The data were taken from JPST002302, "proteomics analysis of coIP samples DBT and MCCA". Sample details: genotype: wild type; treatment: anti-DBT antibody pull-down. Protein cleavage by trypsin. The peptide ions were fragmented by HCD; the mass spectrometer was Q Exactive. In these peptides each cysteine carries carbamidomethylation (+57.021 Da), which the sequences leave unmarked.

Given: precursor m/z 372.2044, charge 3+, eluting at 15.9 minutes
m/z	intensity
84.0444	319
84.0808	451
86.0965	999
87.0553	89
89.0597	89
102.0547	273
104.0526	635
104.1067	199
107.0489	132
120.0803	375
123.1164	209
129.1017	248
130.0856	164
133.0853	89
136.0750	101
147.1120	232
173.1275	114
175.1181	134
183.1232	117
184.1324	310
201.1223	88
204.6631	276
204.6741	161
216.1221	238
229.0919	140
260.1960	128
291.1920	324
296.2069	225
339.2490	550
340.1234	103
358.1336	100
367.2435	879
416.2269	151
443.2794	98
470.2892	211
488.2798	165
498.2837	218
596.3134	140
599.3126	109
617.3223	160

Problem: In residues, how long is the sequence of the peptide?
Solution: Number of residues: 9.

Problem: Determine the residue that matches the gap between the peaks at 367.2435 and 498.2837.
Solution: The peaks are 131.0402 apart, matching methionine (M) with residue mass 131.0405.

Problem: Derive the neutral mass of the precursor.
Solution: It is 1113.591 Da, since (m/z − 1.00728) × 3 gives that value.

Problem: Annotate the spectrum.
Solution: 147.11 = y1 +K, 260.20 = y2 +I, 488.28 = y4 +NN, 617.32 = y5 +E, 183.12 = b1 +[+26.0157]-R, 296.21 = b2 +L, 367.24 = b3 +A, 498.28 = b4 +M, 129.10 = y1-H2O, 130.09 = y1-NH3, 599.31 = y5-H2O, 175.12 = b3-H2O²⁺, 339.25 = a3, 470.29 = a4, 229.09 = int(NN), 340.12 = int(ENN-H2O), 358.13 = int(ENN), 84.04 = immonium E-H2O, 84.08 = immonium K-NH3, 86.10 = immonium L/I, 87.06 = immonium N, 102.05 = immonium E, 104.05 = immonium M

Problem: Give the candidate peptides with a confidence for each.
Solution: [+26.0157]-RLAMENNIK [85%] / none of these [15%]

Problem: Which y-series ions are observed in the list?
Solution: y1, y2, y4 and y5.

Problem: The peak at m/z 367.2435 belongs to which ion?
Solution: It is b3 at m/z 367.2435: the first 3 residues (RLA), charge 1+.